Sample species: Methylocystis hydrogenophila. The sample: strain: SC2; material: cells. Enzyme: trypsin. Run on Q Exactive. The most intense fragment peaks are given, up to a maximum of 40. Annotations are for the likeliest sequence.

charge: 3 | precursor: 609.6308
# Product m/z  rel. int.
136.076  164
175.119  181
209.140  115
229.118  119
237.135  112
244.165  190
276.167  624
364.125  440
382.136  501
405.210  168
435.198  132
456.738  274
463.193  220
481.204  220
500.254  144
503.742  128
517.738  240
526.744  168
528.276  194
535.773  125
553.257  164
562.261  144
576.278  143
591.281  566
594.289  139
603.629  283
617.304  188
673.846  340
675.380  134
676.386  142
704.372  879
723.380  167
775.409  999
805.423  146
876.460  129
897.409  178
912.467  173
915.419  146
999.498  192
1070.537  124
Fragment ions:
175.12 y1
276.17 y2
405.21 y3
704.37 y5
775.41 y6
912.47 y7
456.74 y7(2+)
999.50 y8
500.25 y8(2+)
1070.54 y9
535.77 y9(2+)
617.30 y10(2+)
673.85 y11(2+)
723.38 y12(2+)
528.28 y13(3+)
382.14 b3
481.20 b4
594.29 b5
915.42 b8
526.74 b9(2+)
562.26 b10(2+)
364.13 b3-H2O
463.19 b4-H2O
576.28 b5-H2O
897.41 b8-H2O
517.74 b9-H2O(2+)
553.26 b10-H2O(2+)
603.63 precursor-H2O(3+)
209.14 internal HV-CO
237.14 internal HV
136.08 imm. Y
Candidates:
1. EDHVLYASHALWETR	confident, 99%
Calculated mass: 1825.8747 Da
Matched intensity: 83%
Backbone bonds with an ion: 12 of 14
Protein: Antibiotic biosynthesis monooxygenase (EHO51_17270, A0A3G8MAU1)
Position in protein: 47-61